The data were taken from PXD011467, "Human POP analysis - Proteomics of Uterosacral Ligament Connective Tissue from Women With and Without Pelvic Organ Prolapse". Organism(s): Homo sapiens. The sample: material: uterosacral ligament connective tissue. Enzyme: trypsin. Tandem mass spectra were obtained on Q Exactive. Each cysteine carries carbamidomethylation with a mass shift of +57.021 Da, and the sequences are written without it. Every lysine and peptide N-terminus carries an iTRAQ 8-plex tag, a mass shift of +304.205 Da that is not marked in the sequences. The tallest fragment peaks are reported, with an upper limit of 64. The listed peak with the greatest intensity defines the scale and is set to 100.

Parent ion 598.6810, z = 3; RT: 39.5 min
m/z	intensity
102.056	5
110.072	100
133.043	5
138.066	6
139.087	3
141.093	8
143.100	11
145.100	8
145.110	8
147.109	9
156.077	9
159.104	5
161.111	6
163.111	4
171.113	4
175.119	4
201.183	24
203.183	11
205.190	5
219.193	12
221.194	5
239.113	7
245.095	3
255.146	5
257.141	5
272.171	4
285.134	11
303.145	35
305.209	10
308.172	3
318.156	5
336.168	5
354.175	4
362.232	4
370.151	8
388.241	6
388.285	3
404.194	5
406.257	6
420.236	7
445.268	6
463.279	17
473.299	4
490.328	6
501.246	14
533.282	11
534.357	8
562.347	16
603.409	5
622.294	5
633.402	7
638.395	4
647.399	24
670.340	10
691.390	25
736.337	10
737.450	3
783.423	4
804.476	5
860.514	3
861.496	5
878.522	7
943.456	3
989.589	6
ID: TGVELGKPTHF
Reliability: 0.99
Also possible: none found
Modified residues: only the fixed ones
Molecular formula: C68[13C]14H132N20[15N]2O22
Precursor error: -4.7 ppm
Share of listed intensity explained: 55%
Protein's organism: Homo sapiens
Neutral mass: 1793.021 Da
Termini: one end was not made by the enzyme
Residues the ladder does not order: H10-F11
Labelled peaks:
303.145  y2
404.194  y3
501.246  y4
406.257  b1
463.279  b2
562.347  b3
691.390  b4
804.476  b5
861.496  b6
647.399  b7^2
285.134  y2-18
445.268  b2-18
638.395  b7-18^2
737.450  b9-18^2
534.357  a3
171.113  internal LG
239.113  internal TH
318.156  internal PTH-18
336.168  internal PTH
490.328  internal GK
603.409  internal LGK
102.056  imm. E
110.072  imm. H
305.209  cleaved tag